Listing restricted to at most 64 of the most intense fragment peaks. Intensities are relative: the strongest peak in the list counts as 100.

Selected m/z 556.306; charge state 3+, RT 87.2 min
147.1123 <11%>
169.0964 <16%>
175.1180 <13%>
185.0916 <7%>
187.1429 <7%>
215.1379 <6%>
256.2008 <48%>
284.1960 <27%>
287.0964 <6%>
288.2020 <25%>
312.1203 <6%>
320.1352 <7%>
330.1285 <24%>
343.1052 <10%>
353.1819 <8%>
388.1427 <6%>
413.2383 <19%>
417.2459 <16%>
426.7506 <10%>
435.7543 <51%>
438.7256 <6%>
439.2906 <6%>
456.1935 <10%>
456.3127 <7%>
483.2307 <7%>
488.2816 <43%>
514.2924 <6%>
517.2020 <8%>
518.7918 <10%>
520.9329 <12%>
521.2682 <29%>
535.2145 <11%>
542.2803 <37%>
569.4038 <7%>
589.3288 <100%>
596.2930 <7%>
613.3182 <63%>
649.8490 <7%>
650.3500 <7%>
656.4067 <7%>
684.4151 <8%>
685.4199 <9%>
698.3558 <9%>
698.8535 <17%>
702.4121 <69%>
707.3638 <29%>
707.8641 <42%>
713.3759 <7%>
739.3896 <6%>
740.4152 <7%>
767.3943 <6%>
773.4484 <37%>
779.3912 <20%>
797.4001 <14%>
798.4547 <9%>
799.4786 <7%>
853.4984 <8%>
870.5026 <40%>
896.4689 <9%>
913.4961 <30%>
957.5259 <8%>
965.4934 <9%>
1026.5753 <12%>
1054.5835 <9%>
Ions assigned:
169.0964 internal AP
175.1180 y1
185.0916 internal PS
187.1429 internal LT-28
215.1379 internal LT
256.2008 a2
284.1960 b2
288.2020 y2
312.1203 internal EEA-18
330.1285 internal EEA
353.1819 internal APSP
413.2383 b3
417.2459 y3
426.7506 y8-18^2
435.7543 y8^2
488.2816 y4
518.7918 y10-18^2
542.2803 b4
589.3288 y5
613.3182 b5
702.4121 y6
773.4484 y7
779.3912 b7-18
797.4001 b7
870.5026 y8
957.5259 y9
965.4934 b9
1054.5835 y10
Proposed peptide: (+57.02)-LLEEAPSPALTAELR
Conf.: likely, 70%
Could also be: none of these, unlikely, 30%

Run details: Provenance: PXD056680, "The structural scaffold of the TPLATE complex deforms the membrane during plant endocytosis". The sample derives from Arabidopsis thaliana. The study determines the structure and flexibility of the plant TPLATE endocytic complex by integrative structural approaches including crosslinking mass spectrometry. enzyme=trypsin.